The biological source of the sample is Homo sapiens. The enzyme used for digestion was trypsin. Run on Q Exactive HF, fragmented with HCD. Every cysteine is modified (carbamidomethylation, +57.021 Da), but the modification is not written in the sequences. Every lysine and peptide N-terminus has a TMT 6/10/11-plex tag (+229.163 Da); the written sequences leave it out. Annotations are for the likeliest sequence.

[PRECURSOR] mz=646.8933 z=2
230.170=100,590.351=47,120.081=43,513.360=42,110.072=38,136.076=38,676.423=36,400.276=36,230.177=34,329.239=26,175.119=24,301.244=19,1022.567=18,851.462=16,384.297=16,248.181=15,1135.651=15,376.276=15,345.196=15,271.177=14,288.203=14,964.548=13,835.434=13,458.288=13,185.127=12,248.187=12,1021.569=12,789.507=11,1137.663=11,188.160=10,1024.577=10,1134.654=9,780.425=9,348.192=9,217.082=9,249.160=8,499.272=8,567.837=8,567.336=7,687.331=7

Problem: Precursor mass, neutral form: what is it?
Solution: 1291.772 Da, obtained as 2 × (m/z − 1.00728).

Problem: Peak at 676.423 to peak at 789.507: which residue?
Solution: The two peaks differ by 113.084; this matches leucine or isoleucine (L/I), residue mass 113.084.

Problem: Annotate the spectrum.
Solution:
| m/z | ion |
|---|---|
| 136.08 | imm Y |
| 230.17 | intact tag |
| 271.18 | y2-NH3 |
| 288.20 | y2 |
| 301.24 | a1 |
| 329.24 | b1 |
| 348.19 | int. AIY |
| 400.28 | b2 |
| 513.36 | b3 |
| 676.42 | b4 |
| 780.43 | y6 |
| 789.51 | b5 |
| 964.55 | y8 |

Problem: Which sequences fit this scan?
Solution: VAIYLSERL
Match confidence: 0.99

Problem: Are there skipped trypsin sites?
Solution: Yes; the enzyme missed 1, after R8.

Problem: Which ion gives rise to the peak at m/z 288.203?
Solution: Identity of m/z 288.203: y2 - the last 2 residues (RL), charge 1+.